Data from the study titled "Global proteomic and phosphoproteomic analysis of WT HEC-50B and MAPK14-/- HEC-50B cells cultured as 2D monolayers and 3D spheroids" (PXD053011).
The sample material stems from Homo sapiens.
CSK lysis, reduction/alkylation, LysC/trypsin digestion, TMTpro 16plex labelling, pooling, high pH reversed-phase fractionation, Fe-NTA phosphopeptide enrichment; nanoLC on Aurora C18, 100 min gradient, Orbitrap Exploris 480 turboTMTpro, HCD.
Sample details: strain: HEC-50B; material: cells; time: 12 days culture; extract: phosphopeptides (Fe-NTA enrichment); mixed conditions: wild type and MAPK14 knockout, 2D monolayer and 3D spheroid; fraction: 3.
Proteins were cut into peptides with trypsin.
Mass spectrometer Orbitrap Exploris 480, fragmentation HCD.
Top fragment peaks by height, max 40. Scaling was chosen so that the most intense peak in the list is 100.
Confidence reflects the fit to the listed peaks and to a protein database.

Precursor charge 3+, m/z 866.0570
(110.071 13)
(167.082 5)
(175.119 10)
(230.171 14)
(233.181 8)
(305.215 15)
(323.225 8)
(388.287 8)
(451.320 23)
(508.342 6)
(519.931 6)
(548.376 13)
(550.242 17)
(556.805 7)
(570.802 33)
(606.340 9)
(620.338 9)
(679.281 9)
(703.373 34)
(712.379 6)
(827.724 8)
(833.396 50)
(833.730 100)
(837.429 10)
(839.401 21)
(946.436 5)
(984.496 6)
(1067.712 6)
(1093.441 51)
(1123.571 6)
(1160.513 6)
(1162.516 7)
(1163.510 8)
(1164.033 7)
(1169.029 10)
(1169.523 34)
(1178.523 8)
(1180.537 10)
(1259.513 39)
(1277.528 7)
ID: (+304.21)-SSETGAFRVPS(+79.97)PGMEEAGC(+57.02)SR (0.90)
Molecular formula: C97[13C]7H168N29[15N]2O40PS2
Monoisotopic mass: 2595.1419 Da
Precursor mass error: +2.8 ppm
Matched intensity: 59%
Cleavages seen: 8 of 20
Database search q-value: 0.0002
Precursor neutral mass: 2595.149 Da
Interpreted peaks: 833.730 precursor-H3PO4^3+ iso1; 1093.441 y10; 833.396 precursor-H3PO4^3+; 1259.513 y12-H3PO4; 703.373 b11-H3PO4^2+; 570.802 b8^2+; 550.242 y5; 305.215 whole tag; 175.119 y1; 837.429 b6; 679.281 y6; 620.338 b9^2+; 984.496 b7; 1123.571 b8-NH3